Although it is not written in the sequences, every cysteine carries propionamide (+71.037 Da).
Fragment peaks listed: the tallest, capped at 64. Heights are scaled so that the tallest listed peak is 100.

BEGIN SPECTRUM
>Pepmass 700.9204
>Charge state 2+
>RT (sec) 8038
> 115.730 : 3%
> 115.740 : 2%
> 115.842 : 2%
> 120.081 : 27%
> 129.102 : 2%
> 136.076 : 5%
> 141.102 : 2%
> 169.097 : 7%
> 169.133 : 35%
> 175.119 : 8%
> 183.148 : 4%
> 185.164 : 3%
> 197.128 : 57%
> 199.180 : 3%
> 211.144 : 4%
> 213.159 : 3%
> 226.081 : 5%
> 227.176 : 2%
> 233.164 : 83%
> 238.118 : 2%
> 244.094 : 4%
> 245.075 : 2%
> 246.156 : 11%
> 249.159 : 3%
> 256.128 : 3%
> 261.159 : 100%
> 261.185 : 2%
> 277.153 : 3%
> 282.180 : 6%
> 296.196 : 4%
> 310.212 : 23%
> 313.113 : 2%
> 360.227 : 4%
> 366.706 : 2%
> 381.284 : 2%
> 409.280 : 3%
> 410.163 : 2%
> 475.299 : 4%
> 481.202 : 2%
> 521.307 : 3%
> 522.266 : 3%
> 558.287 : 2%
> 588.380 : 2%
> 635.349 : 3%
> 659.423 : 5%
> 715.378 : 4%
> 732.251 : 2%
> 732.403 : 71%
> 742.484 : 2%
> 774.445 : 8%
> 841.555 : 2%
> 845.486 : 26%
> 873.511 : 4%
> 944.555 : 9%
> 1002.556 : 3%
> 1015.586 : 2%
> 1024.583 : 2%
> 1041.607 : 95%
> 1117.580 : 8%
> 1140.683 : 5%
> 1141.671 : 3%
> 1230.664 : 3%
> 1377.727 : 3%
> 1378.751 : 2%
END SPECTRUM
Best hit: LFVPVLPLFEAR, 99%
PTMs: none | Precursor mass error: +2.5 ppm | Explained intensity: 84% | Cleavages seen: 9 of 11 | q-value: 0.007 | Protein: Uncharacterized protein (PANT1444_LOCUS2841, A0A7S0HBJ4) | Specificity: one end was not made by the enzyme
Peaks accounted for:
175.119  y1
246.156  y2
522.266  y4
635.349  y5
732.403  y6
366.706  y6(2+)
845.486  y7
944.555  y8
1041.607  y9
521.307  y9(2+)
1140.683  y10
261.159  b2
360.227  b3
715.378  y6-17
1024.583  y9-17
233.164  a2
169.133  int(VP-28)
183.148  int(LP-28)
185.164  int(VL-28)
197.128  int(VP)
211.144  int(LP)
213.159  int(VL)
296.196  int(VPV)
310.212  int(PVL)
409.280  int(VPVL)
558.287  int(PLFEA)
120.081  imm. F

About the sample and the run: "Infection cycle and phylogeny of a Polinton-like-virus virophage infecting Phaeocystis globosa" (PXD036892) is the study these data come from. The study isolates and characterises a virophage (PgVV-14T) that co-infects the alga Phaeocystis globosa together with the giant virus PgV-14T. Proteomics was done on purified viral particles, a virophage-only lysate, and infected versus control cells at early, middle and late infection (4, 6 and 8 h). Sample details: method: Q Exactive HF. The protease here was trypsin. Frag. method: HCD.